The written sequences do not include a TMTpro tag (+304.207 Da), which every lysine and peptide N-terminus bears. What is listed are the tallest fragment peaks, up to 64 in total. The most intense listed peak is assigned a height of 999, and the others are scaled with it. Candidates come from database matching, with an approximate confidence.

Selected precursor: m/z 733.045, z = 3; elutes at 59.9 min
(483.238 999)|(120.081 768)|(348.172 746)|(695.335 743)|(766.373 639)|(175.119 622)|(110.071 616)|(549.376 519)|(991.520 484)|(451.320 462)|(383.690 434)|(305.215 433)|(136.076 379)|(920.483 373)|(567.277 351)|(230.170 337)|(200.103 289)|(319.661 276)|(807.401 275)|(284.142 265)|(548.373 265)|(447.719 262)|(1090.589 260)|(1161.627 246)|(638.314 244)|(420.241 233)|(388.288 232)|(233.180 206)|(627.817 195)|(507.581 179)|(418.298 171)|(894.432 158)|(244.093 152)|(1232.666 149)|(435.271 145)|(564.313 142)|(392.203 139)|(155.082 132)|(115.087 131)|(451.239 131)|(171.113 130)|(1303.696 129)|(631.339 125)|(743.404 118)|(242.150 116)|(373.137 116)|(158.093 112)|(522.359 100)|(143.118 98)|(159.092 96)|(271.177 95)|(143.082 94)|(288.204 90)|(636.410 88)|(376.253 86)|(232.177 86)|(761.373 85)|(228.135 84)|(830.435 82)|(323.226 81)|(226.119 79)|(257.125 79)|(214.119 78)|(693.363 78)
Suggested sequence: DM[Oxidation]AGAQAAAVALNEEFLR (almost certain, 99%)
PTMs: oxidation on M2; Molecular formula: C88[13C]7H154N24[15N]2O31S; Calculated mass: 2196.1170 Da; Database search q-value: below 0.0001; Species: Homo sapiens; Measured neutral mass: 2196.113 Da; Order not fixed by the main ion series: none
Peak labels: 175.119 is y1, 288.204 is y2, 435.271 is y3, 564.313 is y4, 693.363 is y5, 807.401 is y6, 920.483 is y7, 991.520 is y8, 1090.589 is y9, 1161.627 is y10, 1232.666 is y11, 1303.696 is y12, 420.241 is b1, 567.277 is b2, 638.314 is b3, 695.335 is b4, 766.373 is b5, 894.432 is b6, 158.093 is y1-NH3, 271.177 is y2-NH3, 631.339 is b4-CH4SO, 830.435 is b6-CH4SO, 200.103 is AGA internal, 214.119 is AAA internal, 242.150 is AAV internal, 257.125 is GAQ internal, 373.137 is NEE internal, 120.081 is immonium F, 305.215 is tag ion

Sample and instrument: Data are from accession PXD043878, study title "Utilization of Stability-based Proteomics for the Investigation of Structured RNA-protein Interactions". The specimen is from Homo sapiens. Peptides were generated by digestion with trypsin. Instrument: Orbitrap Exploris 480, HCD.